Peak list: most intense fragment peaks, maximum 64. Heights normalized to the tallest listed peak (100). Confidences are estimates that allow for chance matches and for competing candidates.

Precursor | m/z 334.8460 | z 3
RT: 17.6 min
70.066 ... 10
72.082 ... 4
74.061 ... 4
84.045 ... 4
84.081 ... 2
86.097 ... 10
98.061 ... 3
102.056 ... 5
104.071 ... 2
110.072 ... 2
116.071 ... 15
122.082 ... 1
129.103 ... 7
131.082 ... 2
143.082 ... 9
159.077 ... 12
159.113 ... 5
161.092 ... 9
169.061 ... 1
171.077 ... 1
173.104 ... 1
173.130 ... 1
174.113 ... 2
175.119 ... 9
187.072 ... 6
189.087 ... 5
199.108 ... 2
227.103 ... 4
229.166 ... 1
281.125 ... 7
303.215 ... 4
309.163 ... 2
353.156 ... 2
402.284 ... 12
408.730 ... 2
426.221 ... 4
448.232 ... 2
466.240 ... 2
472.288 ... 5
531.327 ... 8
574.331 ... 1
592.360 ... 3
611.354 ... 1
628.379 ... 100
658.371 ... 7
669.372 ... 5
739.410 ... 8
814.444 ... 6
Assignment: STGEPEVKR
Reliability: 99%
Mods: none; Monoisotopic mass: 1001.5142 Da; Precursor error: +2.0 ppm; Share of listed intensity explained: 68%; Bonds covered: 6 of 8; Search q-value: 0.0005; Source protein: Forkhead box protein K1 (FOXK1, P85037); Position in protein: 696-704; Neutral mass: 1001.516 Da
Annotation: immonium P at 70.07, immonium V at 72.08, immonium T at 74.06, immonium E-H2O at 84.05, immonium K-NH3 at 84.08, immonium E at 102.06, int TG-CO at 131.08, int TG at 159.08, a2 at 161.09, int GE-H2O at 169.06, b2-H2O at 171.08, y1 at 175.12, int GE at 187.07, b2 at 189.09, int EP-CO at 199.11, int EP at 227.10, y2 at 303.22, y3 at 402.28, y4 at 531.33, y5-NH3 at 611.35, y5 at 628.38, y6-H2O at 739.41, y7 at 814.44

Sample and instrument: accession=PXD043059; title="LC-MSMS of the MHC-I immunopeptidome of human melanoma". The sample was obtained from Homo sapiens. Experimental condition: extract: MHC class I immunoprecipitated peptides. The samples were not digested with a protease. The spectra were recorded on orbitrap.